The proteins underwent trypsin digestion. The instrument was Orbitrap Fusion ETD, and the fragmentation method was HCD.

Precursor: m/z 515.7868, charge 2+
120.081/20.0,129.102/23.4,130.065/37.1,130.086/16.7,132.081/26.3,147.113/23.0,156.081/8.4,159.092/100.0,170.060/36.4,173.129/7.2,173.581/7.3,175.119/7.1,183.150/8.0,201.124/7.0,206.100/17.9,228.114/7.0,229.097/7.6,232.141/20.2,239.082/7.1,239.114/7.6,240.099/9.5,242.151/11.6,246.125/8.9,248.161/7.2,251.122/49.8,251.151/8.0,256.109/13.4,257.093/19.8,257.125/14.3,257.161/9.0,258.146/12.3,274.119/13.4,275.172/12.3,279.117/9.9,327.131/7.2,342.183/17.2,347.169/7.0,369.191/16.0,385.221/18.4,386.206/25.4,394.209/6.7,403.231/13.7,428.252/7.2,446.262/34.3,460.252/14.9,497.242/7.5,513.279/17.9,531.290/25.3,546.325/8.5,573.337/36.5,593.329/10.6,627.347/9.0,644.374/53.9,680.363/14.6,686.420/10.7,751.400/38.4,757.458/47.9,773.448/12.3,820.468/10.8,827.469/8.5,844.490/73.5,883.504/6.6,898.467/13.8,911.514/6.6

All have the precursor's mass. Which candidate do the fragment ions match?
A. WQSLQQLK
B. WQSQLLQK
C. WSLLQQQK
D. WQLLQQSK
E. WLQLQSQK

It is C, WSLLQQQK. Count of matched b and y ions: 2 for A, 3 for B, 8 for C, 2 for D and 3 for E.

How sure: 99%
Matched peaks: {"y1": 147.113, "y2": 275.172, "y3": 403.231, "y4": 531.290, "y5": 644.374, "y6": 757.458, "y7": 844.490, "b2": 274.119, "y1-H2O": 129.102, "y1-NH3": 130.086, "y2-H2O": 257.161, "y2-NH3": 258.146, "y3-H2O": 385.221, "y3-NH3": 386.206, "y4-H2O": 513.279, "y5-NH3": 627.347, "y7-NH3": 827.469, "b2-H2O": 256.109, "b3-H2O": 369.191, "a2": 246.125, "internal-SL-CO": 173.129, "internal-SL": 201.124, "internal-LQ": 242.151, "internal-QQ": 257.125, "W immonium": 159.092}
Looks chimeric with: MFASFPTTK (2+, m/z 515.26): y2 248.161, b2 279.117, y4 446.262, y5 593.329, y6 680.363, y7 751.400, y8 898.467